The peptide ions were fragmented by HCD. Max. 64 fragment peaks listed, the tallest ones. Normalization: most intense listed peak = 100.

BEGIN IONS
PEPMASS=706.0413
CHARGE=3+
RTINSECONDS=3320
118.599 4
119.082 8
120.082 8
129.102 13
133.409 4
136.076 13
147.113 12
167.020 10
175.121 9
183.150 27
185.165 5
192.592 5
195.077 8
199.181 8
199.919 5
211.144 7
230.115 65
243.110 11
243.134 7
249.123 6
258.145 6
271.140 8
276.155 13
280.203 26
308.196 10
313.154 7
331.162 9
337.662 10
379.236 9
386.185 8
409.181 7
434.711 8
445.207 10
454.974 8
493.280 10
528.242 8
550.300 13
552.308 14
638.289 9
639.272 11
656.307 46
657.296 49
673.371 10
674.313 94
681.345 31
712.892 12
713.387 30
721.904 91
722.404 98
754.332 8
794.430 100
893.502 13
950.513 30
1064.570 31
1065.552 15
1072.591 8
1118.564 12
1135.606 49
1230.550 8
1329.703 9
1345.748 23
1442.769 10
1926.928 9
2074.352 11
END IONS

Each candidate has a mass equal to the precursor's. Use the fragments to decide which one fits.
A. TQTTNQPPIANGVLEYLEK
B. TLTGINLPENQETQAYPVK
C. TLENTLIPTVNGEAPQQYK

A, sequence TQTTNQPPIANGVLEYLEK.

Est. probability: 0.99
Peaks accounted for: 147.113 -> y(1), 276.155 -> y(2), 552.308 -> y(4), 681.345 -> y(5), 794.430 -> y(6), 893.502 -> y(7), 950.513 -> y(8), 1064.570 -> y(9), 1135.606 -> y(10), 1345.748 -> y(12), 673.371 -> y(12)^2, 1442.769 -> y(13), 721.904 -> y(13)^2, 230.115 -> b(2), 331.162 -> b(3), 674.313 -> b(6), 129.102 -> y(1)-H2O, 258.145 -> y(2)-H2O, 1118.564 -> y(10)-NH3, 712.892 -> y(13)-H2O^2, 713.387 -> y(13)-NH3^2, 313.154 -> b(3)-H2O, 528.242 -> b(5)-H2O, 656.307 -> b(6)-H2O, 657.296 -> b(6)-NH3, 754.332 -> b(7)-NH3, 183.150 -> internal PI-CO, 211.144 -> internal PI, 243.110 -> internal NQ, 243.134 -> internal LE, 271.140 -> internal NGV, 308.196 -> internal PPI, 379.236 -> internal PPIA, 445.207 -> internal QTTN, 493.280 -> internal PPIAN, 550.300 -> internal PPIANG, 136.076 -> imm(Y), 722.404 -> y(13)^2+i